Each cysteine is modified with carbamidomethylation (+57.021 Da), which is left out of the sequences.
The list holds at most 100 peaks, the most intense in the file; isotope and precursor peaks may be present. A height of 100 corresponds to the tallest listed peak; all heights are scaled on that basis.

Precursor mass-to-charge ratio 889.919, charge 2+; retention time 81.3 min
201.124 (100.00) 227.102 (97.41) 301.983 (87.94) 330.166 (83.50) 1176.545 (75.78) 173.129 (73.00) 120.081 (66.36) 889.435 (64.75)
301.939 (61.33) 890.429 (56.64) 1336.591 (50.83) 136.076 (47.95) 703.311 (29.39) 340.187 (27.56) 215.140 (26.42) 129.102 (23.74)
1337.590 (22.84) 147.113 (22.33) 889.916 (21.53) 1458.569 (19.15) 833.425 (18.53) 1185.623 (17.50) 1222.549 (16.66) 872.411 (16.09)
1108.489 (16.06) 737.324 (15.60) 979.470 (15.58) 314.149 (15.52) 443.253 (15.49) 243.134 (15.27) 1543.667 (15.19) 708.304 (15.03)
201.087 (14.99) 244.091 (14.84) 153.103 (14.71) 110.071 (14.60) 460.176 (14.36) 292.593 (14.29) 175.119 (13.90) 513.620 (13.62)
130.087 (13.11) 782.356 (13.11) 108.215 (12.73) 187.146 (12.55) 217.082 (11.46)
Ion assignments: 147.113 y1; 737.324 y7; 979.470 y9; 1108.489 y10; 1222.549 y12; 1336.591 y13; 201.124 b2; 330.166 b3; 443.253 b4; 129.102 y1-H2O; 130.087 y1-NH3; 782.356 b8-H2O; 173.129 a2; 889.916 prec 2+; 244.091 int GGE; 1337.590 y13 iso1
Best candidate: TVEINGGEELSTEEGSK
Confidence: confident
Lower-ranked matches: n/a
PTMs: none; Molecular formula: C72H119N19O33; Calculated monoisotopic mass: 1777.8218 Da; Intensity explained: 36%; Residues the ladder does not order: T1-V2, E9-L10, S11-S16

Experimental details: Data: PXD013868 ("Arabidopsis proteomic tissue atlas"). The sample was prepared from Arabidopsis thaliana. Recorded for this sample: strain: Columbia-0; genotype: wild type. Peptides were produced with trypsin as the protease. Note that the data were acquired on Q Exactive HF with HCD fragmentation.